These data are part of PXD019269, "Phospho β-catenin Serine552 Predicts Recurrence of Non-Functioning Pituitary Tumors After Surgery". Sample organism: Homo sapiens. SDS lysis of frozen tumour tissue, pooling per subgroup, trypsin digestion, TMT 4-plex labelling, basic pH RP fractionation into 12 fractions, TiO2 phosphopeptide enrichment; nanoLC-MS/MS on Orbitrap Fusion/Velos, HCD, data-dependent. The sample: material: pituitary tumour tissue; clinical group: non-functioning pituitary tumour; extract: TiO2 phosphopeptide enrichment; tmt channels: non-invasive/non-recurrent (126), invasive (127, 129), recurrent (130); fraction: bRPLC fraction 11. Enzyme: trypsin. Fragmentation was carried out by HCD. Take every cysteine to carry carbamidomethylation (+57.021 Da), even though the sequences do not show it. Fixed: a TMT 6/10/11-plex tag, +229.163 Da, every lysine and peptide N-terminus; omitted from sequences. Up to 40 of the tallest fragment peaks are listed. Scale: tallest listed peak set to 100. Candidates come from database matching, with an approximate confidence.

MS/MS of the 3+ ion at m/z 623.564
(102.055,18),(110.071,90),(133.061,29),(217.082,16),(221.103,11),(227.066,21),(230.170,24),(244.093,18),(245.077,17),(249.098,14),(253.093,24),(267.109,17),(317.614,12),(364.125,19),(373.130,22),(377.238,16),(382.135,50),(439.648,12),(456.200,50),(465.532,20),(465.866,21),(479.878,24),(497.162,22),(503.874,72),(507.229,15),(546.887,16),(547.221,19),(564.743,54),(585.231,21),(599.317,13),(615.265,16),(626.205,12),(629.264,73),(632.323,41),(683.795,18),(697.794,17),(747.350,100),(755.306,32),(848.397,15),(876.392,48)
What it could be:
1. FAS[Phospho]DDEHDEHDEN [99%]
Mods: phosphorylation on S3
Molecular formula: C70[13C]4H103N19[15N]O35P
Matched intensity: 69%
Peptide ends: one end was not made by the enzyme
Residues whose order the peaks leave open: A2-S3, D4-E12
Identified fragments: 102.055 [immonium E] | 110.071 [immonium H] | 133.061 [y1] | 230.170 [whole tag] | 244.093 [y2-H2O] | 245.077 [y2-NH3] | 249.098 [int EH-H2O] | 253.093 [int HD] | 267.109 [int EH] | 364.125 [int DEH-H2O] | 377.238 [b1] | 382.135 [int DEH] | 439.648 [y7-NH3(2+)] | 497.162 [y4-NH3] | 507.229 [b7-H3PO4(2+)] | 547.221 [b7-H2O(2+)] | 564.743 [b8-H3PO4(2+)] | 615.265 [b3] | 626.205 [y5-NH3] | 629.264 [b9-H3PO4(2+)] | 632.323 [b4-H3PO4] | 697.794 [b10-H3PO4(2+)] | 747.350 [b5-H3PO4] | 755.306 [b11-H3PO4(2+)] | 876.392 [b6-H3PO4]